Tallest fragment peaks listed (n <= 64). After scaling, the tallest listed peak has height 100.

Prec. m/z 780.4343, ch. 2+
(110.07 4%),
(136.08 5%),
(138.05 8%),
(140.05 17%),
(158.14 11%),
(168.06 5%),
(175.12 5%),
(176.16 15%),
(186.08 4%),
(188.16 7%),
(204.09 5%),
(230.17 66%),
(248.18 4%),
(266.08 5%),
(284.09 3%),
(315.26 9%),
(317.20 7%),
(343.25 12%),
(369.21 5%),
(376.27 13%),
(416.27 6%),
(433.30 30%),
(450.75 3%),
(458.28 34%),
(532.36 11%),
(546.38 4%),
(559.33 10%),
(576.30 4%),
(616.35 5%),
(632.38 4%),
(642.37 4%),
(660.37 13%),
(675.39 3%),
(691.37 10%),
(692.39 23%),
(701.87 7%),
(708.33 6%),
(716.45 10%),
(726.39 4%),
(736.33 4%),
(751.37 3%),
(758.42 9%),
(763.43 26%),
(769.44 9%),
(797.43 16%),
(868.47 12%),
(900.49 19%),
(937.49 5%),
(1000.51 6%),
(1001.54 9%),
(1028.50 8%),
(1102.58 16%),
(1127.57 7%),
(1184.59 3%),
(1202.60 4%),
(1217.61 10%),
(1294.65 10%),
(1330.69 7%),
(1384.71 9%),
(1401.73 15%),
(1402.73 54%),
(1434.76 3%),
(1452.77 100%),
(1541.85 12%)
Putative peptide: [+229.1629]-LDTTHAC[+57.0215]VGK[+229.1629]
ID confidence: firm
Not ruled out: none in contention
Modifications: a TMT 6/10/11-plex tag on the N-terminus, carbamidomethylation on C7 and a TMT 6/10/11-plex tag on K10
Chemical formula: C61[13C]8H116N16[15N]2O20S
Calculated mass: 1558.8543 Da
Explained intensity: 49%
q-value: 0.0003
From protein: Chitin-binding type-2 domain-containing protein (NEMVEDRAFT_v1g214761, A7SN02)
Position in protein: 302-311
Protein's organism: Nematostella vectensis
Neutral mass: 1558.854 Da
Residues whose order the peaks leave open: none
Fragment assignments: 376.27 is y1, 433.30 is y2, 532.36 is y3, 692.39 is y4, 763.43 is y5, 900.49 is y6, 450.75 is y6²⁺, 1001.54 is y7, 1102.58 is y8, 1217.61 is y9, 343.25 is b1, 458.28 is b2, 559.33 is b3, 660.37 is b4, 797.43 is b5, 868.47 is b6, 1028.50 is b7, 1127.57 is b8, 1184.59 is b9, 416.27 is y2-NH3, 642.37 is b4-H2O, 315.26 is a1, 632.38 is a4, 769.44 is a5, 1000.51 is a7, 110.07 is H immonium, 230.17 is whole tag

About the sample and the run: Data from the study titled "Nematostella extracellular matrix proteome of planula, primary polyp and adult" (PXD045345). Material from Nematostella vectensis was analysed. Conditions of this sample: material: decellularized mesoglea (extracellular matrix). The protease used was trypsin. MS instrument: Q Exactive.